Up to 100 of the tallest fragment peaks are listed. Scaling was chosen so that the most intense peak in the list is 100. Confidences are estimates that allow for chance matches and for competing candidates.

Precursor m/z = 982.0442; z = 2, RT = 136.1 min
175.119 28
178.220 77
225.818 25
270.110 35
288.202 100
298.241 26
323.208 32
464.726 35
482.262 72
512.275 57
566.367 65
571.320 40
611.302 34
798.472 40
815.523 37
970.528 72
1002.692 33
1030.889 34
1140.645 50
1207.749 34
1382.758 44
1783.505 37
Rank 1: VPGDIVEIAVGDKVPADIR (prob. 0.90)
Chemical formula: C87H147N23O28; Calculated monoisotopic mass: 1962.0786 Da; Cleavages seen: 8 of 18; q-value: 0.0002; Protein match: Sarcoplasmic/endoplasmic reticulum calcium ATPase 2 (ATP2A2, P16615); Protein's organism: Homo sapiens; Peptide ends: one end was not made by the enzyme
Annotated peaks: 175.119 [y1]; 288.202 [y2]; 571.320 [y5]; 798.472 [y7]; 970.528 [y9]; 1140.645 [y11]; 1382.758 [y13]; 482.262 [b5]; 270.110 [internal PGD]; 611.302 [internal PGDIVE]

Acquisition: The sample under study is from Homo sapiens. RPE pellets freeze/thawed, differential centrifugation to organelle-enriched fraction; surfactant cocktail extraction, precipitation, on-pellet tryptic digestion; nano-LC (65 cm C18, 180 min) Orbitrap Fusion Lumos DDA, HCD, 240k MS1 (IonStar label-free). Sample details: material: retinal pigment epithelium, organelle-enriched fraction; clinical group: early AMD (Minnesota Grading System stage 2). Protein cleavage by trypsin. Source instrument: Orbitrap Fusion Lumos.